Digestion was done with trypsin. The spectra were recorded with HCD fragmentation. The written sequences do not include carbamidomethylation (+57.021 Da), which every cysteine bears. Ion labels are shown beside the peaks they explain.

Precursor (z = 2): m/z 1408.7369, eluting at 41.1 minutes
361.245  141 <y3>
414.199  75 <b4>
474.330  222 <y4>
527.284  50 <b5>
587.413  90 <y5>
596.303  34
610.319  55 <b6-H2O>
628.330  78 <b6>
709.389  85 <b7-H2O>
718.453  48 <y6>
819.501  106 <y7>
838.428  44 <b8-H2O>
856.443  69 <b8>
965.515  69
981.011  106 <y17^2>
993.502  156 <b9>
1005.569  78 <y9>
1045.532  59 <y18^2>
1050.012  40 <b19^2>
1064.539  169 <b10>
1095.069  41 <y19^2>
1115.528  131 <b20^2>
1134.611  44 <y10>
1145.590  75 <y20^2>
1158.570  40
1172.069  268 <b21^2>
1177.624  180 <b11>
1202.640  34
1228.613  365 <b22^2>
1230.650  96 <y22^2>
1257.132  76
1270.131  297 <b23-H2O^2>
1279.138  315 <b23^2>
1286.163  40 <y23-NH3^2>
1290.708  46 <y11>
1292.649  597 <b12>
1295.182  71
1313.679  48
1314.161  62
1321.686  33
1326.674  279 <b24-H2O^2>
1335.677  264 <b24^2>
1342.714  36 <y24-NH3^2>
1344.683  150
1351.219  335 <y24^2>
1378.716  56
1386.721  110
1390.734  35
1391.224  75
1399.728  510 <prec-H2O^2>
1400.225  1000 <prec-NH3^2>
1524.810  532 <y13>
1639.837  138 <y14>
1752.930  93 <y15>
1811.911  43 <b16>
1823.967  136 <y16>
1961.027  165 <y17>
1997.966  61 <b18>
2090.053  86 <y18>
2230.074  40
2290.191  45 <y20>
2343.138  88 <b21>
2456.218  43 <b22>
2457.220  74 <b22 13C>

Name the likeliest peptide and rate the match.
DLQGLTVEHAIDSFREGETMILTLK
Assignment confidence: 99%
Also possible: none found

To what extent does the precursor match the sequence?
From the calculated m/z, 1408.7286, an error of +5.9 ppm follows.

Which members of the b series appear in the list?
b4, b5, b6, b8, b9, b10, b11, b12, b16, b18, b19, b20, b21, b22, b23 and b24.

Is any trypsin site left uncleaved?
No cut occurred after R15, so the count is 1.

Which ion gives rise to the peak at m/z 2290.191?
The peak at m/z 2290.191 comes from y20, that is, the last 20 residues (TVEHAIDSFREGETMILTLK), charge 1+.